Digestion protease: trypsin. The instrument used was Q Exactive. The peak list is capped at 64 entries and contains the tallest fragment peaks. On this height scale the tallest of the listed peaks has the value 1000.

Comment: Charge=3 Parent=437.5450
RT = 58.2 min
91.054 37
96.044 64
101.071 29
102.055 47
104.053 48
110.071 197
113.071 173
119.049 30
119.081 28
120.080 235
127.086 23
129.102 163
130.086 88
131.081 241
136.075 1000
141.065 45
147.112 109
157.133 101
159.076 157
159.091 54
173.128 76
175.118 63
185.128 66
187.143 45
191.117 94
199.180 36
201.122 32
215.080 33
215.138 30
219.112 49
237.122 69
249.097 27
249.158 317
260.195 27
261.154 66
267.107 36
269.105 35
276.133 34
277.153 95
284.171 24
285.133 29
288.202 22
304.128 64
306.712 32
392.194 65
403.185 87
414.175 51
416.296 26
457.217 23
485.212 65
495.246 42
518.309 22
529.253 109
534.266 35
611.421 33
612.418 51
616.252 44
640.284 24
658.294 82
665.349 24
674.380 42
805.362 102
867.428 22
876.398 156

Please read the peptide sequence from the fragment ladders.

Converting the precursor at m/z 437.5450 (3+) to neutral mass gives 1309.613 Da.

Here is the y series, read from the C-terminus and starting from water plus a proton (19.018):
y1 147.112: +128.094 = K
y2 261.154: +114.042 = N
y3 392.194: +131.040 = M
y4 529.253: +137.059 = H
y5 658.294: +129.041 = E
y6 805.362: +147.068 = F
y7 876.398: +71.036 = A
Intact peptide (MH+) less the final y ion: 434.22 = unidentified residues

What the steps support is [gap 434.22]AFEHMNK; they leave the rest open.

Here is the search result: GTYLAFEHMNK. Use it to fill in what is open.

GTYL weighs 434.217, for the gap of 434.22.
The peptide's calculated mass is 1309.613 Da.

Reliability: secure, 99%
Peak assignments: 147.112 = y(1), 261.154 = y(2), 131.081 = y(2)²⁺, 392.194 = y(3), 529.253 = y(4), 658.294 = y(5), 805.362 = y(6), 403.185 = y(6)²⁺, 876.398 = y(7), 495.246 = y(8)²⁺, 159.076 = b(2), 129.102 = y(1)-H2O, 130.086 = y(1)-NH3, 640.284 = y(5)-H2O, 141.065 = b(2)-H2O, 304.128 = b(3)-H2O, 157.133 = internal LA-CO, 185.128 = internal LA, 191.117 = internal AF-CO, 219.112 = internal AF, 249.097 = internal EH-H2O, 249.158 = internal YL-CO, 267.107 = internal EH, 269.105 = internal HM, 277.153 = internal YL, 414.175 = internal FEH, 485.212 = internal AFEH, 102.055 = E immonium, 104.053 = M immonium, 110.071 = H immonium, 120.080 = F immonium, 136.075 = Y immonium